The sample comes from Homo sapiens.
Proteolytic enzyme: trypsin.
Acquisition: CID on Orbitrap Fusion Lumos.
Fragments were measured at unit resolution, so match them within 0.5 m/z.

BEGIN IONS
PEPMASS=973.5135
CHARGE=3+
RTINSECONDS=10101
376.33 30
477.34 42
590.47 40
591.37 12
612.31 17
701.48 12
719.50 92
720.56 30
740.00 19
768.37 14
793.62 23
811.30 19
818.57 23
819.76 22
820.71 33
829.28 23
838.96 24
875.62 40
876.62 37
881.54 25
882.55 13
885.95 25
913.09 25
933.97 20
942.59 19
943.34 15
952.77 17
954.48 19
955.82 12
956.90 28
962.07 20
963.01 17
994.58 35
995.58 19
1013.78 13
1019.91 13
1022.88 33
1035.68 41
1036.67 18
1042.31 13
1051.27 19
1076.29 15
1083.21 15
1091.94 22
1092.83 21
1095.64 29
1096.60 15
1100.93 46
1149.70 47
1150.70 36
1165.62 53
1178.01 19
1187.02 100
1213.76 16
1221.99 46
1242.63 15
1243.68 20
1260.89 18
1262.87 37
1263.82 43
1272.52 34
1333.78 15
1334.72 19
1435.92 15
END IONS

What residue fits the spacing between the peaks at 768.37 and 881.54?
Taking the difference yields 113.17, in agreement with leucine or isoleucine (L/I), residue mass 113.08.

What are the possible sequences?
NERPDGVLLTFGGQTALNC(cam)GVELTK(tmt) (confidence 99%)

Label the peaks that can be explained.
376.33 y1, 477.34 y2, 590.47 y3, 719.50 y4, 818.57 y5, 875.62 y6, 1035.68 y7, 1149.70 y8, 1262.87 y9, 1333.78 y10, 838.96 y14²⁺, 1019.91 y17²⁺, 1076.29 y18²⁺, 612.31 b5, 768.37 b7, 881.54 b8, 994.58 b9, 1095.64 b10, 1242.63 b11, 793.62 b15²⁺, 829.28 b16²⁺, 942.59 b18²⁺, 1022.88 b19²⁺, 1051.27 b20²⁺, 1100.93 b21²⁺, 1221.99 b23²⁺, 1272.52 b24²⁺, 701.48 y4-H2O, 1013.78 b19-H2O²⁺, 1042.31 b20-H2O²⁺, 591.37 y3 iso1, 720.56 y4 iso1, 882.55 b8 iso1, 995.58 b9 iso1, 1036.67 y7 iso1, 1096.60 b10 iso1, 1150.70 y8 iso1

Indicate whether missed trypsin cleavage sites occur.
Missed sites: 0.

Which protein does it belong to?
Multifunctional protein CAD (CAD, P27708), residues 466 to 490.